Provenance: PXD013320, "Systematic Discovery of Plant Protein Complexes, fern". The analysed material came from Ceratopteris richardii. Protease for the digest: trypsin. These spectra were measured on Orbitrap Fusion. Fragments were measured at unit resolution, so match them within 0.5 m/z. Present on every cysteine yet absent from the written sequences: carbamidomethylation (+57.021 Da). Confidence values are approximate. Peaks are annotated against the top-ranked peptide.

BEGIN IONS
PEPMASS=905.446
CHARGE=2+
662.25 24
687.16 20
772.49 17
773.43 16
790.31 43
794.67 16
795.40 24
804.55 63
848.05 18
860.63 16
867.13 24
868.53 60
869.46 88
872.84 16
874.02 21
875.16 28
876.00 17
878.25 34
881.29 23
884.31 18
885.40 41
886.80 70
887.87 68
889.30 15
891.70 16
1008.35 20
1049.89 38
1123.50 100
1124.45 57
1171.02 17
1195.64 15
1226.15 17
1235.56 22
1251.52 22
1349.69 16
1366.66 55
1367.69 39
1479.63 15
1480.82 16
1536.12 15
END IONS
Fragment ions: 662.25 is y6 | 790.31 is y7 | 1123.50 is y10 | 1251.52 is y11 | 1366.66 is y12 | 1479.63 is y13 | 804.55 is y14 2+ | 687.16 is b6 | 1235.56 is b11 | 795.40 is y14-H2O 2+ | 889.30 is b8-H2O | 1124.45 is y10 13C | 1367.69 is y12 13C | 1480.82 is y13 13C
Match: TTQIDQGYIQSAEVEK
Estimated probability: 0.99
Mods: none | Molecular formula: C77H124N20O30 | Monoisotopic mass: 1808.8792 Da | Bond coverage: 8 of 15 | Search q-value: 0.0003 | From protein: Uncharacterized protein (KP509_07G019100, A0A8T2UCG8) | Residues: 986-1001 | Species: Ceratopteris richardii | Precursor neutral mass: 1808.877 Da | Order not shown by the fragments: G7-I9, A12-K16